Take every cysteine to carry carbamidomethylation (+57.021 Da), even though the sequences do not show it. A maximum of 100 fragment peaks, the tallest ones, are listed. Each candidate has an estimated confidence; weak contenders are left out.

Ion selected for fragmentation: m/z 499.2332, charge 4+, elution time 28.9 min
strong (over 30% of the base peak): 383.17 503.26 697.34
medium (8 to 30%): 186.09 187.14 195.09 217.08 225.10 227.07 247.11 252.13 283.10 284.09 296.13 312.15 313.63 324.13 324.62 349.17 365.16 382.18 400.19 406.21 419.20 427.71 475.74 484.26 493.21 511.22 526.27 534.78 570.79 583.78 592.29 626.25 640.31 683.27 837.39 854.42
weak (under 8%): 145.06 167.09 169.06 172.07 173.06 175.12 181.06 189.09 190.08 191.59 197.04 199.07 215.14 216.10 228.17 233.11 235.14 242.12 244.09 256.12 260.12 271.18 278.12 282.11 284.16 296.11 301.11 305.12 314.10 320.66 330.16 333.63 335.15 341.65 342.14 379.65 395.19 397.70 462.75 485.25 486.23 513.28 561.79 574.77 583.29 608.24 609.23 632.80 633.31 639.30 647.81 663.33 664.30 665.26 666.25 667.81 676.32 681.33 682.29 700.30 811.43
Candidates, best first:
1. HSASQDGQDTIR(+0.98)GHPGSSR [90%]
Modified residues: citrullination on R12 | Molecular formula: C78H124N30O32 | Share of listed intensity explained: 76% | From protein: Filaggrin (FLG, P20930) | Organism: Homo sapiens | Residues the ladder does not order: H1-S2, G16-S18
Annotation:
| m/z | ion |
|---|---|
| 145.06 | int GS |
| 167.09 | int GH-CO |
| 173.06 | int DG |
| 175.12 | y1 |
| 186.09 | int GQ |
| 187.14 | int TI-CO |
| 189.09 | int DT-CO |
| 195.09 | int GH |
| 199.07 | int DT-H2O |
| 215.14 | int TI |
| 216.10 | int SQ |
| 217.08 | int DT |
| 225.10 | b2 |
| 244.09 | int QD |
| 247.11 | b5-H2O 2+ |
| 252.13 | y5 2+ |
| 256.12 | b5 2+ |
| 271.18 | int IR(+0.98) |
| 278.12 | b3-H2O |
| 296.13 | b3 |
| 301.11 | int QDG |
| 305.12 | b6-NH3 2+ |
| 312.15 | int DTI-H2O |
| 313.63 | b6 2+ |
| 320.66 | y6 2+ |
| 330.16 | int DTI |
| 333.63 | b7-NH3 2+ |
| 342.14 | b7 2+ |
| 349.17 | y7 2+ |
| 365.16 | b4-H2O |
| 383.17 | b4 |
| 406.21 | y4 |
| 419.20 | y8-NH3 2+ |
| 427.71 | y8 2+ |
| 475.74 | y9-NH3 2+ |
| 484.26 | y9 2+ |
| 486.23 | y5-NH3 |
| 493.21 | b5-H2O |
| 503.26 | y5 |
| 511.22 | b5 |
| 526.27 | y10-NH3 2+ |
| 534.78 | y10 2+ |
| 583.29 | y11-H2O 2+ |
| 583.78 | y11-NH3 2+ |
| 592.29 | y11 2+ |
| 608.24 | b6-H2O |
| 609.23 | b6-NH3 |
| 626.25 | b6 |
| 640.31 | y6 |
| 647.81 | y12-NH3 2+ |
| 665.26 | b7-H2O |
| 666.25 | b7-NH3 |
| 676.32 | y13-NH3 2+ |
| 683.27 | b7 |
| 697.34 | y7 |
| 837.39 | y8-NH3 |
| 854.42 | y8 |

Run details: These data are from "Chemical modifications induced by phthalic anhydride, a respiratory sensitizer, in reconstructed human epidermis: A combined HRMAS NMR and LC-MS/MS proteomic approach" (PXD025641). Taxon: Homo sapiens. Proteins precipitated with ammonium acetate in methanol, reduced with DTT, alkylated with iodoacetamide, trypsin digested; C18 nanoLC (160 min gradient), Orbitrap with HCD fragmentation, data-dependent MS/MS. Proteolytic enzyme: trypsin. Spectra were acquired on Q Exactive HF.